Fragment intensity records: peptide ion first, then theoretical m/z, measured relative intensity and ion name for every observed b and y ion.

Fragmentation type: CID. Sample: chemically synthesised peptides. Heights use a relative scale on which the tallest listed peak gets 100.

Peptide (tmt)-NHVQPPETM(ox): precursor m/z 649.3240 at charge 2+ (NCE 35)
267.101 2 y2
481.272 3 b2
493.196 3 y4
516.277 5 b7^2
566.801 11 b8^2
580.340 12 b3
590.249 83 y5
708.399 100 b4
718.308 3 y6
805.452 2 b5
1031.547 4 b7

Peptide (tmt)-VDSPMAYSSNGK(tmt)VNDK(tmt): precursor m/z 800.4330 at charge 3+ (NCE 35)
329.239 7 b1
376.276 48 y1
444.266 48 b2
491.303 5 y2
531.298 15 b3
559.850 12 y6^2
605.346 12 y3
616.872 3 y7^2
628.350 5 b4
660.388 10 y8^2
703.904 11 y9^2
704.414 21 y4
759.391 20 b5
785.435 12 y10^2
820.954 9 y11^2
830.428 12 b6
848.442 19 b12^2
886.474 4 y12^2
897.977 17 b13^2
935.001 37 y13^2
954.998 12 b14^2
978.517 87 y14^2
993.491 10 b7
1012.512 100 b15^2
1036.030 35 y15^2
1061.672 1 y5
1080.523 4 b8
1118.693 4 y6
1167.555 2 b9
1232.736 1 y7
1281.598 4 b10
1319.768 2 y8
1338.620 2 b11
1406.800 3 y9
1569.864 1 y10
1695.878 2 b12

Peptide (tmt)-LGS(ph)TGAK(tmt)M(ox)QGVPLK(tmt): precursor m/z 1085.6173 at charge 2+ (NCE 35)
343.254 3 b1
376.276 17 y1
400.276 2 b2
489.360 2 y2
567.274 1 b3
586.413 100 y3
685.481 4 y4
714.870 1 b9^2
742.502 11 y5
743.380 10 b10^2
751.960 1 y10^2
792.915 4 b11^2
796.380 6 b6
802.484 4 y11^2
841.441 2 b12^2
870.561 6 y6
885.983 1 y12^2
897.983 12 b13^2
1017.596 9 y7
1153.638 8 b7
1300.674 3 b8
1374.854 5 y8
1428.732 5 b9
1445.891 2 y9
1485.754 5 b10
1502.913 6 y10
1584.822 38 b11
1603.961 12 y11
1794.959 5 b13
1827.980 1 y13

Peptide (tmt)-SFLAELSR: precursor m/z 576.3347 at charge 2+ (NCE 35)
175.119 10 y1
262.151 2 y2
317.202 14 b1
375.235 54 y3
418.237 1 y7^2
464.271 26 b2
504.278 3 y4
648.392 28 b4
688.399 13 y6
777.434 100 b5
835.467 20 y7
890.518 29 b6
977.551 22 b7

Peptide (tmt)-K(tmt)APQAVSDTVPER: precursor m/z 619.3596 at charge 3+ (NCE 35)
175.119 1 y1
294.218 5 b1^2
329.736 9 b2^2
378.263 2 b3^2
401.214 8 y3
402.198 2 y7^2
442.292 33 b4^2
477.810 42 b5^2
500.283 3 y4
527.345 17 b6^2
570.861 10 b7^2
587.428 7 b1
599.807 2 y11^2
601.330 45 y5
628.374 100 b8^2
658.465 7 b2
678.898 16 b9^2
716.357 5 y6
728.432 12 b10^2
803.389 19 y7
841.480 10 b12^2
883.577 1 b4
902.458 8 y8
954.614 1 b5
973.495 7 y9
1101.553 2 y10
1198.606 6 y11
1269.643 2 y12

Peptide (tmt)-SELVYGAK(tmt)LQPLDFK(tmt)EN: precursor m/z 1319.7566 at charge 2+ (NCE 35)
446.245 18 b2
559.329 26 b3
619.361 4 y3
653.892 2 b8^2
658.397 34 b4
710.434 1 b9^2
766.430 60 y4
774.464 10 b10^2
821.461 31 b5
845.501 3 y10^2
878.482 15 b6
879.532 9 b12^2
881.457 12 y5
909.530 5 y12^2
937.045 28 b13^2
949.519 15 b7
991.062 19 y13^2
994.541 6 y6
1010.580 2 b14^2
1040.596 6 y14^2
1091.593 77 y7
1097.138 10 y15^2
1161.659 4 y16^2
1189.208 27 b15^2
1219.652 13 y8
1253.730 77 b16^2
1306.777 18 b8
1332.736 8 y9
1419.861 47 b9
1547.920 100 b10
1644.973 2 b11
1689.994 10 y10
1758.057 9 b12
1761.031 4 y11
1818.053 16 y12
1873.083 93 b13
1981.116 13 y13

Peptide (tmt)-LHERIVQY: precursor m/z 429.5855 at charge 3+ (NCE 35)
182.081 12 y1
240.660 3 b2^2
310.140 2 y2
383.232 2 b4^2
409.208 3 y3
489.308 11 b6^2
553.338 100 b7^2

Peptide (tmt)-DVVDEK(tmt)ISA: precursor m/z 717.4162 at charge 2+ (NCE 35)
345.197 33 b1
444.266 22 b2
543.334 17 b3
572.834 67 b6^2
629.376 78 b7^2
647.429 22 y4
658.361 100 b4
672.892 50 b8^2
776.472 78 y5
787.404 17 b5
891.498 22 y6
990.567 22 y7
1089.635 17 y8

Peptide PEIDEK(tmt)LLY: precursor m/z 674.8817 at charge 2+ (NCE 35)
227.103 10 b2
295.165 2 y2
340.187 8 b3
408.249 1 y3
447.779 2 y5^2
455.214 17 b4
471.261 40 b6^2
505.292 2 y6^2
527.803 75 b7^2
561.834 8 y7^2
584.256 100 b5
626.355 1 y8^2
765.507 5 y4
894.550 6 y5
941.514 10 b6
1009.577 8 y6
1054.598 6 b7
1122.661 8 y7

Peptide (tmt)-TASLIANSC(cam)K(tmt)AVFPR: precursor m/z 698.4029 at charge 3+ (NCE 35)
272.172 19 y2
331.218 19 b1
402.255 31 b2
419.240 27 y3
473.805 8 y6^2
489.287 23 b3
518.309 15 y4
553.821 15 y7^2
589.346 23 y5
597.337 19 y8^2
602.371 77 b4
654.358 38 y9^2
689.877 23 y10^2
715.455 42 b5
746.419 35 y11^2
752.932 54 b10^2
786.492 35 b6
788.450 100 b11^2
802.961 31 y12^2
837.984 77 b12^2
846.477 62 y13^2
881.995 85 y14^2
900.535 15 b7
911.518 100 b13^2
946.604 19 y6
960.045 46 b14^2
987.567 4 b8
1106.634 4 y7
1147.598 4 b9
1193.666 8 y8
1307.709 8 y9
1378.746 8 y10

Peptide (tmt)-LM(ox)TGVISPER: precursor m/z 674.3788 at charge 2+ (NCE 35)
343.254 50 b1
601.330 50 y5
860.511 50 b6
947.543 100 b7
1173.639 100 b9

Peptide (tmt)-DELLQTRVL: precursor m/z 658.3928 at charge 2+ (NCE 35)
231.170 1 y2
345.197 30 b1
387.271 3 y3
474.240 33 b2
488.319 10 y4
543.311 100 b7^2
587.324 38 b3
592.845 23 b8^2
616.378 12 y5
700.408 41 b4
729.462 17 y6
828.466 43 b5
842.546 33 y7
929.514 9 b6
971.588 35 y8

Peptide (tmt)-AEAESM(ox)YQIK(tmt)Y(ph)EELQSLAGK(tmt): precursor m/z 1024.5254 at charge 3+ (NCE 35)
301.207 6 b1
376.276 26 y1
416.758 4 y6^2
430.250 39 b2
433.297 76 y2
473.300 50 y7^2
501.287 24 b3
504.334 93 y3
537.821 2 y8^2
602.343 7 y9^2
617.418 41 y4
630.330 44 b4
704.450 86 y5
717.362 25 b5
813.434 68 b10^2
832.509 49 y6
864.397 24 b6
902.487 63 y11^2
934.949 24 b11^2
945.593 92 y7
959.029 40 y12^2
999.470 64 b12^2
1027.460 6 b7
1063.992 78 b13^2
1074.636 53 y8
1104.589 48 y14^2
1120.534 76 b14^2
1155.519 26 b8
1178.107 9 y15^2
1184.563 100 b15^2
1203.678 24 y9
1221.623 45 y16^2
1228.079 39 b16^2
1268.603 30 b9
1284.621 25 b17^2
1286.145 11 y17^2
1320.139 89 b18^2
1321.663 49 y18^2
1348.650 33 b19^2
1386.184 8 y19^2
1446.708 30 y10
1625.861 4 b10
1868.891 1 b11